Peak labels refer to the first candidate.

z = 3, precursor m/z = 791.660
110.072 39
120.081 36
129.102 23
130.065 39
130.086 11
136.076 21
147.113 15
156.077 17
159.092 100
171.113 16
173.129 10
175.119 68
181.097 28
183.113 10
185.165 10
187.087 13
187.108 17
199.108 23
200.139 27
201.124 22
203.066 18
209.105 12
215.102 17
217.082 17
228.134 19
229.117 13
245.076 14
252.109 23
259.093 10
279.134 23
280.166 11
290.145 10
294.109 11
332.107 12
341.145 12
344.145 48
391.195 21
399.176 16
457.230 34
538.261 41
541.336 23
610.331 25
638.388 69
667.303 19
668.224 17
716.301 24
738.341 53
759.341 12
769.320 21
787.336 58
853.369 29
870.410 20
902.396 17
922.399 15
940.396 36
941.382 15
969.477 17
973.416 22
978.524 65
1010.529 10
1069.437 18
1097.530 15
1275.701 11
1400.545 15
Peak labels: 110.072 [immonium H], 120.081 [immonium F], 159.092 [immonium W], 175.119 [y1], 203.066 [int SD], 217.082 [int TD], 245.076 [int DE], 252.109 [b2], 259.093 [int EE], 290.145 [y2], 332.107 [int SDE], 391.195 [y3], 538.261 [y4], 667.303 [y5], 716.301 [b6], 738.341 [y6], 759.341 [a7], 769.320 [b7-H2O], 787.336 [b7], 853.369 [y7], 940.396 [y8], 973.416 [b8], 1069.437 [y9], 1400.545 [y12]
Putative peptide: HNTFTDAWSDEESDAEFTDR
Confidence in the match: 99%
Calculated mass: 2371.9465 Da
Share of listed intensity explained: 46%
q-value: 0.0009

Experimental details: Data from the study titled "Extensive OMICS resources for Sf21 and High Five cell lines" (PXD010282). Species in the dataset: Spodoptera frugiperda and Trichoplusia ni. The sample: strain: Sf21; material: cells; extract: tryptic peptides, high pH reversed-phase prefractionated; method: MaxQuant Andromeda peak list, HCD FTMS. Digestion enzyme: trypsin. The peak lists were processed by MaxQuant, which moves fragments of known charge to their 1+ m/z.